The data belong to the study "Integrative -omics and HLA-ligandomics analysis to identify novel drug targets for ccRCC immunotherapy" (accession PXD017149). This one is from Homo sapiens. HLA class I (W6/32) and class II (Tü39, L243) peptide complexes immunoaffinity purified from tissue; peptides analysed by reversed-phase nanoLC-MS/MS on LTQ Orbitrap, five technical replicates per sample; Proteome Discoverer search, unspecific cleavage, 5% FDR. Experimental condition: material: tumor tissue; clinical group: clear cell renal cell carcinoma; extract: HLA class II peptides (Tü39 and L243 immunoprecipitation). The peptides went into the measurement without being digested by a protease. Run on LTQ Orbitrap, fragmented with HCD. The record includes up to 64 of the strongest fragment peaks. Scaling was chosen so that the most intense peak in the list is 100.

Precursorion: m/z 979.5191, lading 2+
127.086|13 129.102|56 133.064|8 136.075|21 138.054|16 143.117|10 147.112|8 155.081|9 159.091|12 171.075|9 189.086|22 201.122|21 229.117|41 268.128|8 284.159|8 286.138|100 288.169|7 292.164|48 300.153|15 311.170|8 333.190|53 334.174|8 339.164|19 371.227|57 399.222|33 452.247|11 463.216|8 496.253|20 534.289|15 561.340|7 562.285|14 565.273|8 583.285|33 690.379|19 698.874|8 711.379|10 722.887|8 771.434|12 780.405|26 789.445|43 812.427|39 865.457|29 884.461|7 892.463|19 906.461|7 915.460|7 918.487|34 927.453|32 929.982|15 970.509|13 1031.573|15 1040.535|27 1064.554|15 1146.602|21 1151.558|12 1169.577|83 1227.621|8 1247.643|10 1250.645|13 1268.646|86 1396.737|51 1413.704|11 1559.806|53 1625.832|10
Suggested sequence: VEGIYKVEIDTKSYWK
Probability: 0.75
Other possibilities: VEGLYKVELDTKSYWK - 0.20
The I/L forms fit the peaks equally well.
Observed mass: 1957.024 Da
Ions assigned for the first candidate:
- 129.102: y1-18
- 136.075: Imm-Y
- 147.112: y1
- 159.091: Imm-W
- 201.122: a2
- 229.117: b2
- 268.128: b3-18
- 286.138: b3
- 292.164: internal YK
- 300.153: internal EGI
- 333.190: y2
- 334.174: internal GIY
- 371.227: a4
- 399.222: b4
- 463.216: internal EGIY
- 496.253: y3
- 534.289: a5
- 562.285: b5
- 565.273: y4-18
- 583.285: y4
- 690.379: b6
- 698.874: y11(2+)
- 711.379: y5
- 722.887: b13-18(2+)
- 771.434: b7-18
- 780.405: y12(2+)
- 789.445: b7
- 812.427: y6
- 865.457: y14(2+)
- 906.461: b15(2+)
- 918.487: b8
- 927.453: y7
- 929.982: y15(2+)
- 970.509: precursor-18(2+)
- 1031.573: b9
- 1040.535: y8
- 1146.602: b10
- 1151.558: y9-18
- 1169.577: y9
- 1247.643: b11
- 1250.645: y10-18
- 1268.646: y10
- 1396.737: y11
- 1559.806: y12
- 1625.832: b14